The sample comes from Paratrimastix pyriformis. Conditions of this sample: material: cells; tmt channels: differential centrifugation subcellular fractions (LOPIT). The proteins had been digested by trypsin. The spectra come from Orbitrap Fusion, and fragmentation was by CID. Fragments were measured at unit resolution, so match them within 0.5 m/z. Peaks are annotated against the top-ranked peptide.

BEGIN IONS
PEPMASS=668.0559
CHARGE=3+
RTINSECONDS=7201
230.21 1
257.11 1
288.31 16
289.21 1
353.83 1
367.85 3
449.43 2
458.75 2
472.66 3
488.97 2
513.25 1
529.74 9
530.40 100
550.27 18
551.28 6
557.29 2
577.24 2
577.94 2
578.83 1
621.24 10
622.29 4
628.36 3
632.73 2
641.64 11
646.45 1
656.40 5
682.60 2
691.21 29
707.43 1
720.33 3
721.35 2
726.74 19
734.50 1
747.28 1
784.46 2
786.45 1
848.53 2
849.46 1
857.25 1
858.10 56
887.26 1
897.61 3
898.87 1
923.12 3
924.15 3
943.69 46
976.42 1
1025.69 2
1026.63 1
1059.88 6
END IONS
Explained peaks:
  288.31 y2
  367.85 b2²⁺
  472.66 y8²⁺
  529.74 y9²⁺
  858.10 b11²⁺
  943.69 y8
  1059.88 b5
Potential peptides: {"(+229.16)-FK(+229.16)PIDPVTGWDLR": "almost certain, 99%"}
Mods: a TMT 6/10/11-plex tag on the N-terminus and a TMT 6/10/11-plex tag on K2 | Chemical formula: C89[13C]8H150N20[15N]2O23 | Mass error: +0.3 ppm | Cleavages seen: 4 of 12 | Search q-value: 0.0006 | Termini: one end was not made by the enzyme | Order not fixed by the main ion series: F1-K2, P3-I4, P6-D11, L12-R13